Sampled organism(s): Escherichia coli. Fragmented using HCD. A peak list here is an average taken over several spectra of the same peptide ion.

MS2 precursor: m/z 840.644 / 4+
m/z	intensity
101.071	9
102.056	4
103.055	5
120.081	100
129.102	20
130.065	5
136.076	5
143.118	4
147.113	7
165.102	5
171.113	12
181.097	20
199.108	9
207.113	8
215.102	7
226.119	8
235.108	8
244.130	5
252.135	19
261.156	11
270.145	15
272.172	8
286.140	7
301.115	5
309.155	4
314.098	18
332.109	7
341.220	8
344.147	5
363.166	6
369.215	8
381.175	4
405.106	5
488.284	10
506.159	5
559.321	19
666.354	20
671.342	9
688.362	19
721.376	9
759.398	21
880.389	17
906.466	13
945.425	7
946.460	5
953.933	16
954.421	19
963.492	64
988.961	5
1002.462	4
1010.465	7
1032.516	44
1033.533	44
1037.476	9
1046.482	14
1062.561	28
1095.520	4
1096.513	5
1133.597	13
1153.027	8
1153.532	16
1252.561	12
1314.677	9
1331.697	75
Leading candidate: VNSWTC[Carbamidomethyl]EDFLAVDESFQPTAVGFAEALNNK
Confidence in the match: 90%
Modified residues: carbamidomethylation on C6
Chemical formula: C149H219N37O50S
Calculated mass: 3358.5452 Da
Explained intensity: 70%
Bonds covered: 11 of 29
Assigned peaks: {"y1": 147.113, "y2": 261.156, "y4": 488.284, "y5": 559.321, "y6": 688.362, "y7": 759.398, "y8": 906.466, "y9": 963.492, "y10": 1062.561, "y11": 1133.597, "y13": 1331.697, "y13²⁺": 666.354, "y1-H2O": 129.102, "y2-NH3": 244.130, "y6-NH3": 671.342, "y9-NH3": 946.460, "y13-NH3": 1314.677, "y14-H2O²⁺": 721.376, "int AV-CO": 143.118, "int AV": 171.113, "int PT-H2O": 181.097, "int PT": 199.108, "int SF-CO": 207.113, "int VD": 215.102, "int QP": 226.119, "int SF": 235.108, "int PTA-H2O": 252.135, "int PTA": 270.145, "int AVD": 286.140, "int DES-H2O": 314.098, "int DES": 332.109, "int VDE": 344.147, "int SFQ": 363.166, "int PTAV": 369.215, "int C[Carbamidomethyl]ED": 405.106, "int TC[Carbamidomethyl]ED": 506.159, "imm(Q)": 101.071, "imm(E)": 102.056, "imm(F)": 120.081}